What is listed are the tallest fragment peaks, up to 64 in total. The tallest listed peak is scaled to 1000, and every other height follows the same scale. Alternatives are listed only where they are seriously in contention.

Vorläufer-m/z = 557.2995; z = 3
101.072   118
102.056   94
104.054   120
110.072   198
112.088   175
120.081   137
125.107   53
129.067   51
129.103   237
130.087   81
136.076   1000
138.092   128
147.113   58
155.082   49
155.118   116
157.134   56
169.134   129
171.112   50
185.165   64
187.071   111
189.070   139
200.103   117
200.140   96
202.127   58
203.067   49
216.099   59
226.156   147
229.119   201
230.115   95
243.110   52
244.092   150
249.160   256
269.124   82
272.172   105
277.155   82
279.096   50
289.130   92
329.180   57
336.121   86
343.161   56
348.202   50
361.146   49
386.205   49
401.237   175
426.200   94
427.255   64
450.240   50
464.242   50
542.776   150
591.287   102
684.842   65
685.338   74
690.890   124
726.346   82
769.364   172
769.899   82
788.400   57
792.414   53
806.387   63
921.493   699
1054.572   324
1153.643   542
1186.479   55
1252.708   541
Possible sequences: {"MGTQVVSNPLAGSRPR": "probable"}
PTMs: none; Calculated mass: 1668.8730 Da; Error: +2.2 ppm; Cleavages seen: 7 of 15; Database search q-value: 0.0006; Protein's organism: Bacillus subtilis; Observed mass: 1668.877 Da
Peak assignments: 101.072 is imm. Q, 104.054 is imm. M, 112.088 is imm. R-NH3, 189.070 is b2, 216.099 is AGS internal, 272.172 is y2, 329.180 is TQV internal, 386.205 is GTQV internal, 427.255 is y8++, 685.338 is b7-H2O, 690.890 is y13++, 1054.572 is y10, 1153.643 is y11, 1252.708 is y12

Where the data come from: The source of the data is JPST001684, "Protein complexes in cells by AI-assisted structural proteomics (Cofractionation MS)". Sample species: Bacillus subtilis subsp. subtilis str. 168. Recorded for this sample: strain: 168. The proteins were cleaved with trypsin. Spectrometer: Q Exactive.